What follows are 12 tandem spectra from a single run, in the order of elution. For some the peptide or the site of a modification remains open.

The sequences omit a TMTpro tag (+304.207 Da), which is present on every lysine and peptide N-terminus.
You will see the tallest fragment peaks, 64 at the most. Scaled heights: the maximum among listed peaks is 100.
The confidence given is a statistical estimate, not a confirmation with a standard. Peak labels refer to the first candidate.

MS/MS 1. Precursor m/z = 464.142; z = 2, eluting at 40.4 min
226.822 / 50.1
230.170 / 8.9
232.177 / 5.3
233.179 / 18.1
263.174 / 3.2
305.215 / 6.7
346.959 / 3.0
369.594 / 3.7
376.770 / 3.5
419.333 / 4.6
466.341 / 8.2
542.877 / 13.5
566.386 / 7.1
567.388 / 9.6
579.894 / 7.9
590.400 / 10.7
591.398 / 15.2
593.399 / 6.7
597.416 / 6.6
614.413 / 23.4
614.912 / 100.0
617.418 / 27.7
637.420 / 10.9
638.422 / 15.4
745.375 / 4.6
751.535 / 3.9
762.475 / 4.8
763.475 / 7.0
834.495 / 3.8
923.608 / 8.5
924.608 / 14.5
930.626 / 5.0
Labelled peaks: none made
Matches: not identified
Measured neutral mass: 926.269 Da

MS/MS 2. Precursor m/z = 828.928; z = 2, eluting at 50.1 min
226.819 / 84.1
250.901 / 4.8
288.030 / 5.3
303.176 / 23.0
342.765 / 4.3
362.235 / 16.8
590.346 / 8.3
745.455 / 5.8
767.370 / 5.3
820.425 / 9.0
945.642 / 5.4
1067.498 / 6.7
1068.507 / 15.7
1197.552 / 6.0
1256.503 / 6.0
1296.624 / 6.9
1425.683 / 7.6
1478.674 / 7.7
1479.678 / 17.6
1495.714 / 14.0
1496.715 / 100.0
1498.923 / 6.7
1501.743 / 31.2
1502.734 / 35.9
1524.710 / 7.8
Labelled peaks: 303.18 is y2, 767.37 is y6, 1067.50 is y9, 362.24 is b1, 590.35 is b3
Matches:
1. GVESVNTFSEQR - 0.90
Elemental formula: C64[13C]7H114N18[15N]2O25
Bonds covered: 4 of 11
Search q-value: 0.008
Measured neutral mass: 1655.841 Da
Order not shown by the fragments: V2-E3, S4-N6, T7-E10, Q11-R12

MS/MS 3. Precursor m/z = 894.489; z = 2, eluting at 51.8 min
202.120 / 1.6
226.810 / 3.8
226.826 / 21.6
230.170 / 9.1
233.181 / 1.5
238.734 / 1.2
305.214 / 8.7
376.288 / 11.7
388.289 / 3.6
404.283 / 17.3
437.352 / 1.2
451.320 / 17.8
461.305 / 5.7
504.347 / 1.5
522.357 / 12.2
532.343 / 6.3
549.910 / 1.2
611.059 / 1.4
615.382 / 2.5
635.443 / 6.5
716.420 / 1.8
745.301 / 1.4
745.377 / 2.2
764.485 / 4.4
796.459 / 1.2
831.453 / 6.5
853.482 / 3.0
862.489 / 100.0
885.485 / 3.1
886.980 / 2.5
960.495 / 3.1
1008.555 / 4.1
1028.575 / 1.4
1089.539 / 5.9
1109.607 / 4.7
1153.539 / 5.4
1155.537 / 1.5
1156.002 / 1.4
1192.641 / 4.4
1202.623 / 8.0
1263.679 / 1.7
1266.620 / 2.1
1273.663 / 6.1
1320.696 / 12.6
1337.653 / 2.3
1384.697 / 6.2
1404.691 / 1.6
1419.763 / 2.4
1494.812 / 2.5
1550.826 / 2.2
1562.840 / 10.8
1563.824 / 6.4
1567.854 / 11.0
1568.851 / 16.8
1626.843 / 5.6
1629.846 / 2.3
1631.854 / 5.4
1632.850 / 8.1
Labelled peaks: 451.32 is y1, 522.36 is y2, 635.44 is y3, 764.49 is y4, 1008.56 is y6, 1109.61 is y7, 1384.70 is y10, 404.28 is b1, 461.31 is b2, 532.34 is b3, 1153.54 is b8, 1266.62 is b9, 1337.65 is b10, 1192.64 is y8-CH4SO, 1263.68 is y9-CH4SO, 1320.70 is y10-CH4SO, 615.38 is b4-CH4SO, 831.45 is b6-CH4SO, 960.50 is b7-CH4SO, 1089.54 is b8-CH4SO, 1202.62 is b9-CH4SO, 1273.66 is b10-CH4SO, 376.29 is a1, 504.35 is a3, 862.49 is precursor-CH4SO(2+), 885.49 is precursor-H2O(2+), 305.21 is tag ion
Matches:
1. VGAM(ox)TDEEIAK - 0.99
Elemental formula: C64[13C]14H132N14[15N]4O26S
Bonds covered: 9 of 10
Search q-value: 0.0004
Measured neutral mass: 1786.963 Da
Order not shown by the fragments: D6-E7

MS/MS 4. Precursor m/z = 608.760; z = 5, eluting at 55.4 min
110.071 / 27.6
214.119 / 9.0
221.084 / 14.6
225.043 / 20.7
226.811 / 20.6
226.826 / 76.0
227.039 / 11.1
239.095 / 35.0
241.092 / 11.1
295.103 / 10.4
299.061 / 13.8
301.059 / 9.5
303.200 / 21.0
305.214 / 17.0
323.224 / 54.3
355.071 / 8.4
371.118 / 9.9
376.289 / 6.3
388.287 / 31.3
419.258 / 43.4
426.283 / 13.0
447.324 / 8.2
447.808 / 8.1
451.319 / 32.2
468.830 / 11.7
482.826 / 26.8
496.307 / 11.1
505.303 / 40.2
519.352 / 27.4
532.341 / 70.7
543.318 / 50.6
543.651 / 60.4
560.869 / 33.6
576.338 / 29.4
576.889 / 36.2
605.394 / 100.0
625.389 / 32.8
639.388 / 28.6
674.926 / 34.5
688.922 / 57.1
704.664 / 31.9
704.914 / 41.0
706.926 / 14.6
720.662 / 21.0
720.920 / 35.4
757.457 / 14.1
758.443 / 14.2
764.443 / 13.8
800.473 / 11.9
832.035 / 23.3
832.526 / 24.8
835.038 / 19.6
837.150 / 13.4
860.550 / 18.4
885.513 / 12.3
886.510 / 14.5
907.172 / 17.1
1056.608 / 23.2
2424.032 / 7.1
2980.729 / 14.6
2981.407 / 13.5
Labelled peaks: none made
Matches: not identified
Measured neutral mass: 3038.764 Da

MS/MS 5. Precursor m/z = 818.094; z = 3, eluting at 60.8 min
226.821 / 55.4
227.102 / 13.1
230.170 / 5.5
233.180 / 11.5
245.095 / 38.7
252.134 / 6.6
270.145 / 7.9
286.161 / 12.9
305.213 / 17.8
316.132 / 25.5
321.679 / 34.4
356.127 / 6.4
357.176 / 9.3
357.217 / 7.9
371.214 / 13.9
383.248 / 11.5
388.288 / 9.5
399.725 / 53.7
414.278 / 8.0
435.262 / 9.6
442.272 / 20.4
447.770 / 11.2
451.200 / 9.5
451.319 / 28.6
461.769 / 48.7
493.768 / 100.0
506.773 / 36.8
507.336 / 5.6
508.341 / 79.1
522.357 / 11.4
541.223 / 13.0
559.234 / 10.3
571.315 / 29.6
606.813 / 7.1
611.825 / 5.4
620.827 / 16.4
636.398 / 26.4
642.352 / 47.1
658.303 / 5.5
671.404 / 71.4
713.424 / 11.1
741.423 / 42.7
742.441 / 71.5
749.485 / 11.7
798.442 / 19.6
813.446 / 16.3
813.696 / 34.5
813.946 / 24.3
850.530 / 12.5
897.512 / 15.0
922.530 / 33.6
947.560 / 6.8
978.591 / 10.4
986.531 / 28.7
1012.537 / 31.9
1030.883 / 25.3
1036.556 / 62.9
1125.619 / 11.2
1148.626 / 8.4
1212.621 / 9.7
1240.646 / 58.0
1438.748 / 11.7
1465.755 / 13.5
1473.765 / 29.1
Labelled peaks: 451.32 is y1, 508.34 is y2, 671.40 is y3, 742.44 is y4, 986.53 is y6, 493.77 is y6(2+), 1212.62 is y8, 606.81 is y8(2+), 442.27 is b1, 571.32 is b2, 286.16 is b2(2+), 642.35 is b3, 321.68 is b3(2+), 741.42 is b4, 371.21 is b4(2+), 798.44 is b5, 399.73 is b5(2+), 897.51 is b6, 1012.54 is b7, 506.77 is b7(2+), 1125.62 is b8, 1240.65 is b9, 620.83 is b9(2+), 922.53 is y6-CH4SO, 461.77 is y6-CH4SO(2+), 1148.63 is y8-CH4SO, 611.83 is b9-H2O(2+), 414.28 is a1, 713.42 is a4, 227.10 is internal PE, 245.10 is internal PM(ox), 316.13 is internal PM(ox)A, 357.18 is internal EAVG, 305.21 is tag ion
Matches:
1. HEAVGVDLDPEPM(ox)AYGK - 0.99
Elemental formula: C96[13C]14H172N22[15N]4O34S
Bonds covered: 14 of 16
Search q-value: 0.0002
Measured neutral mass: 2451.260 Da
Order not shown by the fragments: P10-E11, P12-M13

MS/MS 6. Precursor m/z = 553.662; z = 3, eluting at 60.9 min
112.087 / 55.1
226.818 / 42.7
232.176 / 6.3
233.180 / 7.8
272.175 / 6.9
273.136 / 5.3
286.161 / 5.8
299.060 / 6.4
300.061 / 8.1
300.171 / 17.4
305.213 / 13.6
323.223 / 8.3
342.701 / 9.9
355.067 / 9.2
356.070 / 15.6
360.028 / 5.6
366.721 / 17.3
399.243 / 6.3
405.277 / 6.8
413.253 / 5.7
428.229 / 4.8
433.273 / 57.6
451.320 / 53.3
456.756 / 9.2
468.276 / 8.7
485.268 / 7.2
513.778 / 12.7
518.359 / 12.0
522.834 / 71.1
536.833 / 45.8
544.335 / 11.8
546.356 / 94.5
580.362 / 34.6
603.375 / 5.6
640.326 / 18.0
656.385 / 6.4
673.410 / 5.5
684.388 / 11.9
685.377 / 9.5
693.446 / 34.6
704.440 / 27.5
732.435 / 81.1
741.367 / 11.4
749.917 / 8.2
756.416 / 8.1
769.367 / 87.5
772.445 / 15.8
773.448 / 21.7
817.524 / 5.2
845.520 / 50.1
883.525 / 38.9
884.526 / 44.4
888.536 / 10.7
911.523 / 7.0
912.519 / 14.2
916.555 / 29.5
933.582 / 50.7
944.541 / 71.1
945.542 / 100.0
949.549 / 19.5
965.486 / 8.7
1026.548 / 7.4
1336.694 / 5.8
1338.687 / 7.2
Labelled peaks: none made
Matches: no confident match
Measured neutral mass: 1657.964 Da

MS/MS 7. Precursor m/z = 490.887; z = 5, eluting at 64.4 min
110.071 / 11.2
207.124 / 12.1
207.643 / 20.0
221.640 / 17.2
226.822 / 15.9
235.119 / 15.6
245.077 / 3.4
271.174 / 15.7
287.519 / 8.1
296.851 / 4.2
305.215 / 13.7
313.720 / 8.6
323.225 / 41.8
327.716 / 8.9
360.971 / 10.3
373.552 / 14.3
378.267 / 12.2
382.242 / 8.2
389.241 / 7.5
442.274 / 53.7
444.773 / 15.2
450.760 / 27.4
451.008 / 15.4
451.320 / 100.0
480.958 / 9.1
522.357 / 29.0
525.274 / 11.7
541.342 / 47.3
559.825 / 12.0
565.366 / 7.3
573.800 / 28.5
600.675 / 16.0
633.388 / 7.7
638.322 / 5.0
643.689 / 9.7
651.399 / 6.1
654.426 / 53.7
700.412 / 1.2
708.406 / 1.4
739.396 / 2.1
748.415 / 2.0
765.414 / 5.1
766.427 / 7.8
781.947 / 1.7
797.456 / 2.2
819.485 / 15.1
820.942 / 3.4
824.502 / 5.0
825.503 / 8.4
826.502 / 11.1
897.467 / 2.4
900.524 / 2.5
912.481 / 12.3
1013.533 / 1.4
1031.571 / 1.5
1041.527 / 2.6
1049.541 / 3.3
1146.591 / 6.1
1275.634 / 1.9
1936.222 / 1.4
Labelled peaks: none made
Matches: no peptide assigned
Measured neutral mass: 2449.399 Da

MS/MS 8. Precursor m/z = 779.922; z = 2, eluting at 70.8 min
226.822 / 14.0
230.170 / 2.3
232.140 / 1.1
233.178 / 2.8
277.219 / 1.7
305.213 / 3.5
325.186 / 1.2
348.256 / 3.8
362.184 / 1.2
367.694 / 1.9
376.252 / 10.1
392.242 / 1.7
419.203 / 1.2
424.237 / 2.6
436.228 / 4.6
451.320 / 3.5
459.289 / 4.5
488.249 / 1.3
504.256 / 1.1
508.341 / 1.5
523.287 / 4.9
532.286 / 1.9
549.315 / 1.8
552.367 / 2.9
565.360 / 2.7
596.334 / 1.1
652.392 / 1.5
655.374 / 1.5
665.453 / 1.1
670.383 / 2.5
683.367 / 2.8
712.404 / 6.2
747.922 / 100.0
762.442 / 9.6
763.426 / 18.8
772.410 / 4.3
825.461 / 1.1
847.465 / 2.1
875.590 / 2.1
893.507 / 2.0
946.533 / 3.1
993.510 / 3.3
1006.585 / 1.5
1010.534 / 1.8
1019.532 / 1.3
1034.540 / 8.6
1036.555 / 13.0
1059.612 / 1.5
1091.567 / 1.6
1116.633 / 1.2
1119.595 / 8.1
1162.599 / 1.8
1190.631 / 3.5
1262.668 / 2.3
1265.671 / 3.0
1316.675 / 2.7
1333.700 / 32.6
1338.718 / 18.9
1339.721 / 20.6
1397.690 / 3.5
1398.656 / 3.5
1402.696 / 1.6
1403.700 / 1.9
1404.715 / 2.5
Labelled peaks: 232.14 is y2, 436.23 is y4, 549.32 is y5, 825.46 is y7, 1036.56 is y9, 376.25 is b1, 523.29 is b2, 847.47 is b5, 1010.53 is b6, 362.18 is y3-NH3, 419.20 is y4-NH3, 532.29 is y5-NH3, 1019.53 is y9-NH3, 1119.60 is y10-CH4SO, 459.29 is b2-CH4SO, 670.38 is b4-CH4SO, 946.53 is b6-CH4SO, 993.51 is b6-NH3, 1059.61 is b7-CH4SO, 1116.63 is b8-CH4SO, 348.26 is a1, 747.92 is precursor-CH4SO(2+), 305.21 is tag ion
Matches:
1. AM(ox)PNLYIGFGR - 0.90
Elemental formula: C65[13C]7H112N16[15N]2O18S
Bonds covered: 7 of 10
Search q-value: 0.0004
Measured neutral mass: 1557.829 Da
Order not shown by the fragments: P3-N4, G8-F9, G10-R11
Probable second peptide in the scan: SFGSPLITK, charge 2, m/z 779.48; its peaks: 451.32 is y1, 552.37 is y2, 596.33 is b3, 665.45 is y3, 683.37 is b4, 875.59 is y5, 893.51 is b6, 1006.59 is b7

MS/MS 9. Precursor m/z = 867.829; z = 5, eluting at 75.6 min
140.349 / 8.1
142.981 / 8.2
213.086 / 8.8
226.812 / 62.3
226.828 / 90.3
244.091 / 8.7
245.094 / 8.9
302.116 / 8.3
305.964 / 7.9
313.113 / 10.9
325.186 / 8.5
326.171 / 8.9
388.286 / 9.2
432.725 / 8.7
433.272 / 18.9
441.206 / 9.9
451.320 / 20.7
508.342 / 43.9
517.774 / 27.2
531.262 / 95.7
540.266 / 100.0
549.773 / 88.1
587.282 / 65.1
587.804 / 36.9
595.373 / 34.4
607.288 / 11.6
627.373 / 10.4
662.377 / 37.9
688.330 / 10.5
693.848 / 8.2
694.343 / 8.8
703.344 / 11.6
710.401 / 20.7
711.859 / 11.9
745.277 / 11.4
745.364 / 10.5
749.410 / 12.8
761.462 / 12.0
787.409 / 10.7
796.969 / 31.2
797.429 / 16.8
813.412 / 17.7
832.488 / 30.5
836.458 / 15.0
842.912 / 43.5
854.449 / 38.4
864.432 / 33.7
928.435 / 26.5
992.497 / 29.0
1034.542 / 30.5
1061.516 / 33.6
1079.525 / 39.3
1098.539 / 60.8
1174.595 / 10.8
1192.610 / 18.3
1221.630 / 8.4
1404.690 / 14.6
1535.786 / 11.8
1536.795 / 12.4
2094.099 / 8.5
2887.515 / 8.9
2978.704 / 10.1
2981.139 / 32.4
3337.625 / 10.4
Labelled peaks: 451.32 is y1, 508.34 is y2, 595.37 is y3, 710.40 is y4, 797.43 is y5, 854.45 is y6, 1098.54 is y8, 549.77 is y8(2+), 607.29 is y9(2+), 842.91 is y13(2+), 433.27 is b1, 662.38 is b3, 749.41 is b4, 864.43 is b5, 992.50 is b6, 1079.53 is b7, 1192.61 is b8, 1535.79 is b11, 1034.54 is y8-CH4SO, 517.77 is y8-CH4SO(2+), 928.44 is y15-NH3(2+), 1061.52 is b7-H2O, 1174.60 is b8-H2O, 1404.69 is b10-H2O, 213.09 is internal DP, 244.09 is internal DQ, 245.09 is internal PM(ox), 302.12 is internal PM(ox)G, 325.19 is internal PLN, 441.21 is internal PTGGQ, 587.28 is internal PLNFD, 1536.80 is b11 13C
Matches:
1. QTQSDQSIETLPTGGQSTAIDSTPLNFDPM(ox)GSDSGK - 0.90
Elemental formula: C169[13C]14H294N44[15N]4O70S
Bonds covered: 17 of 35
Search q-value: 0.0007
Measured neutral mass: 4334.109 Da
Order not shown by the fragments: T2-Q3, E9-L11, P12-T23, P24-F27, P29-M30

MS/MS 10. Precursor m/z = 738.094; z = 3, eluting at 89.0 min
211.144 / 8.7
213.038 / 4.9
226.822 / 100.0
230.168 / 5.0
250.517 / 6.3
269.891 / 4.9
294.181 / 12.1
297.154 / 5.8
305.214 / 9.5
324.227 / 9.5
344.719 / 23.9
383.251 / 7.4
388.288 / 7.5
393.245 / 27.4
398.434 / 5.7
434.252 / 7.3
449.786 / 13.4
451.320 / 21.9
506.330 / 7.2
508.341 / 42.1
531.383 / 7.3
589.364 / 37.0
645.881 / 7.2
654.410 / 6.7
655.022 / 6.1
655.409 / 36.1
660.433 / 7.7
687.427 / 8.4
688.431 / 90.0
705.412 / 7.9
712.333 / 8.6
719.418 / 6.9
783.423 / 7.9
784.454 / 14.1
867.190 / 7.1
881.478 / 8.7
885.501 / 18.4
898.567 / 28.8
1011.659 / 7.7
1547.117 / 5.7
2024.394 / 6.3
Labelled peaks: 451.32 is y1, 508.34 is y2, 655.41 is y3, 784.45 is y4, 885.50 is y5, 589.36 is b3, 688.43 is b4, 898.57 is b6, 1011.66 is b7, 434.25 is y5-H2O(2+), 660.43 is a4, 211.14 is internal PL, 324.23 is internal PLL, 305.21 is tag ion
Matches:
1. AVNVPLLANMTEFGK - 0.99
Elemental formula: C88[13C]14H168N20[15N]4O27S
Bonds covered: 9 of 14
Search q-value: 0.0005
Measured neutral mass: 2211.260 Da
Order not shown by the fragments: A1-N3, P5-L6, A8-M10

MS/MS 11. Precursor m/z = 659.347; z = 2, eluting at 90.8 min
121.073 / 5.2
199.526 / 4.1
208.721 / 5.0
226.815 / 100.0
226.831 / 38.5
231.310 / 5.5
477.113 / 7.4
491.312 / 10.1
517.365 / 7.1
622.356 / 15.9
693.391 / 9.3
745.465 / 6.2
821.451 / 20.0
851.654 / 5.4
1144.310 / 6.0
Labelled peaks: none made
Matches: unassigned
Measured neutral mass: 1316.679 Da

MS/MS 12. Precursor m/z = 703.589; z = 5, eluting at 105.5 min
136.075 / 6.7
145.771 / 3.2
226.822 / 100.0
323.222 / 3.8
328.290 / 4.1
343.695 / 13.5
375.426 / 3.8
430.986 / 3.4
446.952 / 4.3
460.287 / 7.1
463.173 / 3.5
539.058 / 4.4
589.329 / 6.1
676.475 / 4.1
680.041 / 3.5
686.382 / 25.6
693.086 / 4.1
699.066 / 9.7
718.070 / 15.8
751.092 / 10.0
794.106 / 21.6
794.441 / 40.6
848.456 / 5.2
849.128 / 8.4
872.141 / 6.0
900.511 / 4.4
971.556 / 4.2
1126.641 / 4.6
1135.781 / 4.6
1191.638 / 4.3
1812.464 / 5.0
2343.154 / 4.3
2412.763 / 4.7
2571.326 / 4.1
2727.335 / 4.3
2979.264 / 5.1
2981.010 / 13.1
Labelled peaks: none made
Matches: no peptide assigned
Measured neutral mass: 3512.909 Da

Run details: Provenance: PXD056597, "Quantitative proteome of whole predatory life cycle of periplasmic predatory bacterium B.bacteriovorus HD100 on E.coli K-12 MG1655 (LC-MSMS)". The sample material stems from Bdellovibrio bacteriovorus HD100. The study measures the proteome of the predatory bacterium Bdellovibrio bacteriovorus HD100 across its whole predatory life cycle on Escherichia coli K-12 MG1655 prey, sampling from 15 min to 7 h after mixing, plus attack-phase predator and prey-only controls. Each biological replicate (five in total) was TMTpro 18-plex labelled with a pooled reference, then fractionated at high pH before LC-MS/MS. Experimental condition: strain: HD100 and K-12 MG1655; material: cell pellet; genotype: wild type; medium: Ca/HEPES buffer. Protease for the digest: trypsin. Measured on Orbitrap Fusion Lumos.